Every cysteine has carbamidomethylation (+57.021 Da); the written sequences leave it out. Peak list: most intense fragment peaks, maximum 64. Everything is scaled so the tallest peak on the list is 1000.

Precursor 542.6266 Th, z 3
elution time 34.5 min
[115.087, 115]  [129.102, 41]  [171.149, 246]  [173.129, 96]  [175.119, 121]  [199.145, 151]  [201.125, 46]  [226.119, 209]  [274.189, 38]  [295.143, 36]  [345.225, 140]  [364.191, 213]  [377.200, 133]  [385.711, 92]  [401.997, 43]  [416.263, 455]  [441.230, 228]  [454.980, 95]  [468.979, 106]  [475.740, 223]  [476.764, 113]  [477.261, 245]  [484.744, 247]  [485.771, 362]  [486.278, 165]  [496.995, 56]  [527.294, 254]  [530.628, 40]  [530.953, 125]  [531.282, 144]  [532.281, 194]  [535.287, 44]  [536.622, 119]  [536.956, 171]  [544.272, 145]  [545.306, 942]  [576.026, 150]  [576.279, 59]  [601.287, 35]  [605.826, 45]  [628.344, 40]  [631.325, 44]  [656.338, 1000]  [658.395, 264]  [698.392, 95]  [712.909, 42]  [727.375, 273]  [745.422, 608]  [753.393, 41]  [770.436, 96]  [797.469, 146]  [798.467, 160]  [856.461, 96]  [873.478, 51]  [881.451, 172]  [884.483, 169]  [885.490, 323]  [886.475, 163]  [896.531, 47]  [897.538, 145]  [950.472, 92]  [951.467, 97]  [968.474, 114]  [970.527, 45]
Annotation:
- y1, 175.119
- y2, 274.189
- y3, 345.225
- y4, 416.263
- y5, 545.306
- y6, 658.395
- y7, 745.422
- y8, 873.478
- y9, 970.527
- y9++, 485.771
- b4, 527.294
- b5, 656.338
- b6, 753.393
- b6++, 377.200
- b7, 881.451
- b7++, 441.230
- b8, 968.474
- b8++, 484.744
- y8-NH3, 856.461
- y9-H2O++, 476.764
- y9-NH3++, 477.261
- b8-H2O, 950.472
- b8-NH3, 951.467
- b8-H2O++, 475.740
- b9-H2O++, 532.281
- a5, 628.344
- prec-H2O+++, 536.622
- prec-NH3+++, 536.956
- SL-CO internal, 173.129
- SL internal, 201.125
- PQ internal, 226.119
Shortlist:
  LRQEEPQSLQ[Deamidated]AAVR (confidence 0.99)
Modified residues: deamidation on Q10
Molecular formula: C68H116N22O24
Calculated monoisotopic mass: 1624.8533 Da
Source protein: Protein PML (PML, P29590)
Residues: 359-372
Protein's organism: Homo sapiens
Order not shown by the fragments: L1-E4

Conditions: The analysed material came from Homo sapiens. Enzymatic digestion was performed using trypsin. Ion dissociation was performed by HCD.